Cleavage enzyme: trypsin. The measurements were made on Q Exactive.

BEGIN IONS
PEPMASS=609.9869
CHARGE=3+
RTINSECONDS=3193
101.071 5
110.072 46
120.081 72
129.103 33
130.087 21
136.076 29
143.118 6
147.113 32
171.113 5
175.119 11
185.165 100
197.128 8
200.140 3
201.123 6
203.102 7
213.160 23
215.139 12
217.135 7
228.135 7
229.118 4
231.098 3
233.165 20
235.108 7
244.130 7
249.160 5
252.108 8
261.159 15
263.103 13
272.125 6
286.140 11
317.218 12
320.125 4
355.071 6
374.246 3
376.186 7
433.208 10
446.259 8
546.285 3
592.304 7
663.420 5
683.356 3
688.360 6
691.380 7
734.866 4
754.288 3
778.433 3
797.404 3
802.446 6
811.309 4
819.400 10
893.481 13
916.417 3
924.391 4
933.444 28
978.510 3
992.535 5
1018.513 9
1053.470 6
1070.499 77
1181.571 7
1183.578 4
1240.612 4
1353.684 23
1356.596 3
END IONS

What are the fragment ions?
y1 (147.113), y3 (317.218), y4 (446.259), y6 (688.360), y7 (819.400), y8 (933.444), y9 (1070.499), y10 (1183.578), y10(2+) (592.304), y11 (1240.612), y12 (1353.684), y13(2+) (734.866), b2 (213.160), y1-18 (129.103), y1-17 (130.087), y8-17 (916.417), y9-17 (1053.470), b9-17 (992.535), a2 (185.165), int LG-28 (143.118), int LG (171.113), int DL-28 (201.123), int DL (229.118), int LF-28 (233.165), int FD-28 (235.108), int HN (252.108), int LF (261.159), int FD (263.103), int DLG (286.140), int LFD (376.186), int FDLG (433.208), Q immonium (101.071), H immonium (110.072), F immonium (120.081)

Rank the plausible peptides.
VLFDLGIHNMNQEGIK, probability 99%